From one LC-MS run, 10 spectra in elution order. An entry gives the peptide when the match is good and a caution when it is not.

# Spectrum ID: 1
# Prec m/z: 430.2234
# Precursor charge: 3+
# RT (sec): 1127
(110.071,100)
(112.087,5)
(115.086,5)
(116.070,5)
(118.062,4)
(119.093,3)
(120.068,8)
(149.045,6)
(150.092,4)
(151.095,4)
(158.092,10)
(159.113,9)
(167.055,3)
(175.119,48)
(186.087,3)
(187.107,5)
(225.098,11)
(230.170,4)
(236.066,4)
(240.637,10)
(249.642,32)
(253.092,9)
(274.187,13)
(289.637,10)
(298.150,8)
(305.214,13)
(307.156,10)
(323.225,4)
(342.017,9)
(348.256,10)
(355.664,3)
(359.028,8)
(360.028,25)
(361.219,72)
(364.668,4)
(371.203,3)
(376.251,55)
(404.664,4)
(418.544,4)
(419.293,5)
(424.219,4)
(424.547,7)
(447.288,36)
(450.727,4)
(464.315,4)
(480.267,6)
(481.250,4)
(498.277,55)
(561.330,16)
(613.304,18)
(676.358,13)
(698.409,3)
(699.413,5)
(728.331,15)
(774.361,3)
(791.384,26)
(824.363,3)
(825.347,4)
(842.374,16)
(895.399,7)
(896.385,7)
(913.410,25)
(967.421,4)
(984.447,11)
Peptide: [+304.2071]-AANDDHSVR
Estimated confidence: 99%
Monoisotopic mass: 1287.6492 Da
Intensity explained: 83%
Neutral mass: 1287.648 Da
Order not fixed by the main ion series: none
Explained peaks:
- 175.119: y(1)
- 274.187: y(2)
- 361.219: y(3)
- 498.277: y(4)
- 249.642: y(4)(2+)
- 613.304: y(5)
- 307.156: y(5)(2+)
- 728.331: y(6)
- 364.668: y(6)(2+)
- 842.374: y(7)
- 913.410: y(8)
- 376.251: b(1)
- 447.288: b(2)
- 561.330: b(3)
- 676.358: b(4)
- 791.384: b(5)
- 158.092: y(1)-17
- 480.267: y(4)-18
- 481.250: y(4)-17
- 240.637: y(4)-18(2+)
- 298.150: y(5)-18(2+)
- 355.664: y(6)-18(2+)
- 824.363: y(7)-18
- 825.347: y(7)-17
- 895.399: y(8)-18
- 896.385: y(8)-17
- 774.361: b(5)-17
- 348.256: a(1)
- 419.293: a(2)
- 424.219: precursor-18(3+)
- 424.547: precursor-17(3+)
- 159.113: int. SV-28
- 186.087: int. AN
- 187.107: int. SV
- 225.098: int. HS
- 253.092: int. DH
- 110.071: imm. H
- 112.087: imm. R-17
- 305.214: intact tag

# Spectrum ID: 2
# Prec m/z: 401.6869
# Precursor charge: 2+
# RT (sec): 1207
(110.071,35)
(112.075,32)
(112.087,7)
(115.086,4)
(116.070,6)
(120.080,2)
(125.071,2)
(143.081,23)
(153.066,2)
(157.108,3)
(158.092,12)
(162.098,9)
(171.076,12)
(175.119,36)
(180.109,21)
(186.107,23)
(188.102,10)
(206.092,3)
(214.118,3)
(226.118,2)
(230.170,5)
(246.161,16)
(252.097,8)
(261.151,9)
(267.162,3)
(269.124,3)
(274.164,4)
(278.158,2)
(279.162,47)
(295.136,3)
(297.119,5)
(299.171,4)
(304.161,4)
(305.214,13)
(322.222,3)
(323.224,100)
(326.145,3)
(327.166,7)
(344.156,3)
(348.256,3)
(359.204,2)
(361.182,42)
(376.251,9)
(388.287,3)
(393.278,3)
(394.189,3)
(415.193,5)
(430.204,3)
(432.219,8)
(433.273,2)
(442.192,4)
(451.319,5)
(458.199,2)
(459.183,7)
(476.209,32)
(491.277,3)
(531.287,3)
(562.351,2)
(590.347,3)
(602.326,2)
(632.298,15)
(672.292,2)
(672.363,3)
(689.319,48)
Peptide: [+42.0106]-AGAAEDAR
Estimated confidence: 30%
Other possibilities: another sequence or form, probability 70%
Neutral mass: 801.359 Da
Explained peaks:
- 175.119: y(1)
- 361.182: y(3)
- 632.298: y(6)
- 689.319: y(7)
- 171.076: b(2)
- 442.192: b(5)
- 157.108: y(1)-18
- 158.092: y(1)-17
- 344.156: y(3)-17
- 672.292: y(7)-17
- 153.066: b(2)-18
- 295.136: b(4)-18
- 143.081: a(2)
- 214.118: a(3)
- 112.087: imm. R-17

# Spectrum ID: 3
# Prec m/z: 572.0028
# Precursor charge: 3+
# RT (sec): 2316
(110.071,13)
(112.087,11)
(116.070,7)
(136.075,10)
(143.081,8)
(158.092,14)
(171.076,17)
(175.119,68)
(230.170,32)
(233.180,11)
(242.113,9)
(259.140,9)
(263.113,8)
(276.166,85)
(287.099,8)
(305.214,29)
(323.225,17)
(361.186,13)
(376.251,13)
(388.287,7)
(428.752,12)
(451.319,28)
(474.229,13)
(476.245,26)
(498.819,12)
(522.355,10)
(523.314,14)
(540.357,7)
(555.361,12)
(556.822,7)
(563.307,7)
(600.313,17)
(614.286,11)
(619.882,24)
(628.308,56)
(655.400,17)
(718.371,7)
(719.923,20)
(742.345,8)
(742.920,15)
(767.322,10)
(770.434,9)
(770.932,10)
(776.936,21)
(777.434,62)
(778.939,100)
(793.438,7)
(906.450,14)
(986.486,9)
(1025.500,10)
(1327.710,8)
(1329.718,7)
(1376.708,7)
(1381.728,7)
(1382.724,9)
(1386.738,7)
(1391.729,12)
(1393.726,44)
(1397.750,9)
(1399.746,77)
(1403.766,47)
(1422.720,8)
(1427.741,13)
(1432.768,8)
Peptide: [+304.2071]-AK[+304.2071]STLEAETR
Estimated confidence: 99%
Monoisotopic mass: 1712.9918 Da
Intensity explained: 29%
Neutral mass: 1712.987 Da
Order not fixed by the main ion series: S3-T4
Explained peaks:
- 175.119: y(1)
- 276.166: y(2)
- 476.245: y(4)
- 718.371: y(6)
- 906.450: y(8)
- 376.251: b(1)
- 498.819: b(4)(2+)
- 555.361: b(5)(2+)
- 619.882: b(6)(2+)
- 655.400: b(7)(2+)
- 719.923: b(8)(2+)
- 158.092: y(1)-17
- 259.140: y(2)-17
- 112.087: imm. R-17
- 305.214: intact tag

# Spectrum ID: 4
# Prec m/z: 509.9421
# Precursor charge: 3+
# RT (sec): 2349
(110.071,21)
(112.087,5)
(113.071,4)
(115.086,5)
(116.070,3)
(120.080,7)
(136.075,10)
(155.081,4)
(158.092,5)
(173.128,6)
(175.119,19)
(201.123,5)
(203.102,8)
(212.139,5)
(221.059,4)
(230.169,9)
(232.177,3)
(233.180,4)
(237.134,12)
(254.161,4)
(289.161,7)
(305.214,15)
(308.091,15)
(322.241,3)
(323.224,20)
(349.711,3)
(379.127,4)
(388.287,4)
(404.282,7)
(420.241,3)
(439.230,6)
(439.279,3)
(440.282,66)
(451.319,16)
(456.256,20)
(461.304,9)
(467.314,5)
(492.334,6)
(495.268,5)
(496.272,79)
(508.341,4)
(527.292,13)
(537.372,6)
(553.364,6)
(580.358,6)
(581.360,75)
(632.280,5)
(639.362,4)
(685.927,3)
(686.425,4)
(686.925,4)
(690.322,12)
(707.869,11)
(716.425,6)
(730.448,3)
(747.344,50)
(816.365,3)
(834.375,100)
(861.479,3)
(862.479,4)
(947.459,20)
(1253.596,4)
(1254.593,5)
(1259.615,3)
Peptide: none found
Neutral mass: 1526.804 Da

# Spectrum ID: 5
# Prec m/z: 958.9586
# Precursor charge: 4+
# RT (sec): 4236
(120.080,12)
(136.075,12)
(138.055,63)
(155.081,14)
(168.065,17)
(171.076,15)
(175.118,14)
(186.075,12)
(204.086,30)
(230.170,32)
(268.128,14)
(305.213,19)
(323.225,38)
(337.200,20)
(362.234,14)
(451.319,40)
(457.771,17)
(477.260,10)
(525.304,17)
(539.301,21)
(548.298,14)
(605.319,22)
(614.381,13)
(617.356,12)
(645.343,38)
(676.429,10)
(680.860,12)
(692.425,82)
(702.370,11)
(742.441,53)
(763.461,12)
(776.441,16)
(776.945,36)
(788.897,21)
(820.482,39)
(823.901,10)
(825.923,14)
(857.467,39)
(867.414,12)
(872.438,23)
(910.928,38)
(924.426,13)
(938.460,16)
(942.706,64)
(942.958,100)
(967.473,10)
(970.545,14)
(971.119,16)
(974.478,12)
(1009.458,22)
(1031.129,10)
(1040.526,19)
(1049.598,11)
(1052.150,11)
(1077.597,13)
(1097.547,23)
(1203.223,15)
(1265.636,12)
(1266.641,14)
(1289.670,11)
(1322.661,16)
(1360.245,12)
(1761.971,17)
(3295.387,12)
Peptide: [+304.2071]-RPDIQYPDATDEDITSHMESEELNGAYK[+304.2071]
Estimated confidence: 90%
Monoisotopic mass: 3831.8395 Da
Intensity explained: 27%
Neutral mass: 3831.805 Da
Order not fixed by the main ion series: R1-D3, I4-Q5, P7-D8, T10-D11, E12-D13, T15-N24, G25-A26
Explained peaks:
- 451.319: y(1)
- 614.381: y(2)
- 742.441: y(4)
- 337.200: b(3)(2+)
- 457.771: b(5)(2+)
- 1077.597: b(6)
- 539.301: b(6)(2+)
- 1289.670: b(8)
- 645.343: b(8)(2+)
- 680.860: b(9)(2+)
- 788.897: b(11)(2+)
- 910.928: b(13)(2+)
- 967.473: b(14)(2+)
- 1031.129: b(24)(3+)
- 605.319: y(8)-18(2+)
- 1049.598: a(6)
- 136.075: imm. Y
- 305.213: intact tag

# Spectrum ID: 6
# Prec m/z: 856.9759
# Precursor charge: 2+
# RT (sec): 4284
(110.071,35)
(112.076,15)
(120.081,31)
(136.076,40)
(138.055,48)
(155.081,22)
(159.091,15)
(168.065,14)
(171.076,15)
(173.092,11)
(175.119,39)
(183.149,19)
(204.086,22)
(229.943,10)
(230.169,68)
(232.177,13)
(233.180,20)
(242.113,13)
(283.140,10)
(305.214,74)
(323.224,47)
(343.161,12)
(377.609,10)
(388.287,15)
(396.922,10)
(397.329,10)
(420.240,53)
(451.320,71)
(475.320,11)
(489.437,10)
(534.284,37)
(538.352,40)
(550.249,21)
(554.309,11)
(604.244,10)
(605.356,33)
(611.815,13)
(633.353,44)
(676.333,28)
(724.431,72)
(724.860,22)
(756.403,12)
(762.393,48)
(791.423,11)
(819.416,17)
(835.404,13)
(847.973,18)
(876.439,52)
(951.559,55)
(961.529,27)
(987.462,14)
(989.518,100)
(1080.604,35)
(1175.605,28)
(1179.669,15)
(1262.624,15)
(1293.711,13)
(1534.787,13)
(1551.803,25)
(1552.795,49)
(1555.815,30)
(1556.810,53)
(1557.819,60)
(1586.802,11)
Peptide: [+304.2071]-DNVEGGIWSK[+304.2071]
Estimated confidence: 99%
Monoisotopic mass: 1711.9390 Da
Intensity explained: 48%
Neutral mass: 1711.937 Da
Order not fixed by the main ion series: none
Explained peaks:
- 451.320: y(1)
- 538.352: y(2)
- 724.431: y(3)
- 951.559: y(6)
- 1080.604: y(7)
- 1179.669: y(8)
- 1293.711: y(9)
- 420.240: b(1)
- 534.284: b(2)
- 633.353: b(3)
- 762.393: b(4)
- 819.416: b(5)
- 876.439: b(6)
- 989.518: b(7)
- 1175.605: b(8)
- 1262.624: b(9)
- 605.356: a(3)
- 791.423: a(5)
- 961.529: a(7)
- 847.973: precursor-18(2+)
- 343.161: int. NVE
- 159.091: imm. W
- 305.214: intact tag

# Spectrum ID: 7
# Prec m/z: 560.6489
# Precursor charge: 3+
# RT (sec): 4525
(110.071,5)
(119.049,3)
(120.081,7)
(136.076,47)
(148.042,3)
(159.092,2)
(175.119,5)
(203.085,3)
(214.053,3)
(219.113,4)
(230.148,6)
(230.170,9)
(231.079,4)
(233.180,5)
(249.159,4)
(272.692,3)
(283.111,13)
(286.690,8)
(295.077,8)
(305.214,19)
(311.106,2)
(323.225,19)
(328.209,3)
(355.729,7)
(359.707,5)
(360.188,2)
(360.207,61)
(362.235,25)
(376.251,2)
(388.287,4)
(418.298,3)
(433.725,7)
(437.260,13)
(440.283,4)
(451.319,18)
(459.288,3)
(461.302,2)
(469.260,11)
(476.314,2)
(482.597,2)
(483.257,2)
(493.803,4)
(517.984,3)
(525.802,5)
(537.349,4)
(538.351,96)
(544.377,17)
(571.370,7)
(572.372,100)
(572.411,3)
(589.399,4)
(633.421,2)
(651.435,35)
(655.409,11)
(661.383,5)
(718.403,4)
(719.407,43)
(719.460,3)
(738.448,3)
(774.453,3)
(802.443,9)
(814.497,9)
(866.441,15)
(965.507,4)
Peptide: [+304.2071]-GPLM[+15.9949]M[+15.9949]YISK[+304.2071]
Estimated confidence: 99%
Monoisotopic mass: 1678.9283 Da
Intensity explained: 64%
Neutral mass: 1678.925 Da
Order not fixed by the main ion series: none
Explained peaks:
- 451.319: y(1)
- 538.351: y(2)
- 651.435: y(3)
- 814.497: y(4)
- 362.235: b(1)
- 459.288: b(2)
- 572.372: b(3)
- 719.407: b(4)
- 866.441: b(5)
- 633.421: y(3)-18
- 655.409: b(4)-64
- 802.443: b(5)-64
- 965.507: b(6)-64
- 544.377: a(3)
- 283.111: int. M[+15.9949]Y-28
- 295.077: int. M[+15.9949]M[+15.9949]
- 311.106: int. M[+15.9949]Y
- 136.076: imm. Y
- 305.214: intact tag

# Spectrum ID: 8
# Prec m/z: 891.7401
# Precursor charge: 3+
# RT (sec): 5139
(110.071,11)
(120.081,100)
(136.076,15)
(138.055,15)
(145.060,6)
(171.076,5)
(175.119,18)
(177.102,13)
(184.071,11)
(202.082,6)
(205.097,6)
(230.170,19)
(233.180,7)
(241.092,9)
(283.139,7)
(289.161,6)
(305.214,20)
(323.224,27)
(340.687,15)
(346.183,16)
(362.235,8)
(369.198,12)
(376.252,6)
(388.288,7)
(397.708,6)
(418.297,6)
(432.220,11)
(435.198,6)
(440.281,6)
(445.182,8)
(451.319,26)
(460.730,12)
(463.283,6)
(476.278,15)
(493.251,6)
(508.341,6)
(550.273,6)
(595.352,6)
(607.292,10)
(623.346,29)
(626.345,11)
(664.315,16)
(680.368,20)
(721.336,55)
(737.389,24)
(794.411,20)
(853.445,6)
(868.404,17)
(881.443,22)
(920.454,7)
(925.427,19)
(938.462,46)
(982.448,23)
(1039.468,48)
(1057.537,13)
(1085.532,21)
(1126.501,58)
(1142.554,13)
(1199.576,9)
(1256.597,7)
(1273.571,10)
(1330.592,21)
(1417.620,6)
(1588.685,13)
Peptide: unidentified
Neutral mass: 2672.198 Da

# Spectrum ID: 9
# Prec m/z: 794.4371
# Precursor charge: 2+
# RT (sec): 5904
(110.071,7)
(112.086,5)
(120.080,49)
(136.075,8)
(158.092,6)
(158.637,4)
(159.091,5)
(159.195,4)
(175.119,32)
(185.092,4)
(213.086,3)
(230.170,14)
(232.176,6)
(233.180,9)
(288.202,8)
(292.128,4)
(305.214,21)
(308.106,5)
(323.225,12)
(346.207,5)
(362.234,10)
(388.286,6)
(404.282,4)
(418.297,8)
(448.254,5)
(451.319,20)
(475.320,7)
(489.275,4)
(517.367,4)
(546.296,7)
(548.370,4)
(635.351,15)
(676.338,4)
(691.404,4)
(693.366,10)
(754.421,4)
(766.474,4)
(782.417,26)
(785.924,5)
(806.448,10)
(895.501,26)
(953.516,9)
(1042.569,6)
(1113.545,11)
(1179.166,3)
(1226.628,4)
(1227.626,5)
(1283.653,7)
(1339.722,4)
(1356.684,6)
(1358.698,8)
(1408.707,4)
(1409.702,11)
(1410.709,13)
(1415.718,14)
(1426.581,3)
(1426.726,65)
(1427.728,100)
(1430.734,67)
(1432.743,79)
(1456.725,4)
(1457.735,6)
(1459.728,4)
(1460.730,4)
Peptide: [+304.2071]-GLC[+57.0215]FLFGSNLR
Estimated confidence: 99%
Monoisotopic mass: 1586.8564 Da
Intensity explained: 35%
Neutral mass: 1586.860 Da
Order not fixed by the main ion series: S8-N9
Explained peaks:
- 175.119: y(1)
- 288.202: y(2)
- 489.275: y(4)
- 546.296: y(5)
- 693.366: y(6)
- 806.448: y(7)
- 953.516: y(8)
- 1113.545: y(9)
- 1226.628: y(10)
- 362.234: b(1)
- 475.320: b(2)
- 635.351: b(3)
- 782.417: b(4)
- 895.501: b(5)
- 1042.569: b(6)
- 158.092: y(1)-17
- 676.338: y(6)-17
- 1283.653: b(9)-17
- 754.421: a(4)
- 785.924: precursor-17(2+)
- 292.128: int. FGS
- 112.086: imm. R-17
- 120.080: imm. F
- 305.214: intact tag
- 1227.626: y(10) M+1

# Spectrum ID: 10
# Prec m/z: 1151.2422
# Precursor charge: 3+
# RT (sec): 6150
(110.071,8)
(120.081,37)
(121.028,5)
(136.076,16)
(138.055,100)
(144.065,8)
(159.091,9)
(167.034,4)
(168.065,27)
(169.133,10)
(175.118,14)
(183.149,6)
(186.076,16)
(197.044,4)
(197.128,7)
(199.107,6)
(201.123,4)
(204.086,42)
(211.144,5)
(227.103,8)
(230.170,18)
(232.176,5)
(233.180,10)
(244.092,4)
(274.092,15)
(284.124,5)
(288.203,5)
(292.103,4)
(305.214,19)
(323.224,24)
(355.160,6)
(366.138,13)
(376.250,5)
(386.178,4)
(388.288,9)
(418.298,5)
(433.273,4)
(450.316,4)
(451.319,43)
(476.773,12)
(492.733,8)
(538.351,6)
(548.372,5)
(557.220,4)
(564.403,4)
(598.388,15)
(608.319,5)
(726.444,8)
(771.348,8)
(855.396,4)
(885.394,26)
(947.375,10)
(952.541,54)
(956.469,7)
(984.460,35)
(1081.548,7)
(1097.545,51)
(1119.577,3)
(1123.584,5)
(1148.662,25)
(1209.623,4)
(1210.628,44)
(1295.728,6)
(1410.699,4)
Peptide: unassigned
Neutral mass: 3450.705 Da

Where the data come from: This sample is of Homo sapiens origin. Cleavage enzyme: trypsin. MS/MS on Orbitrap Exploris 480, fragmentation by HCD.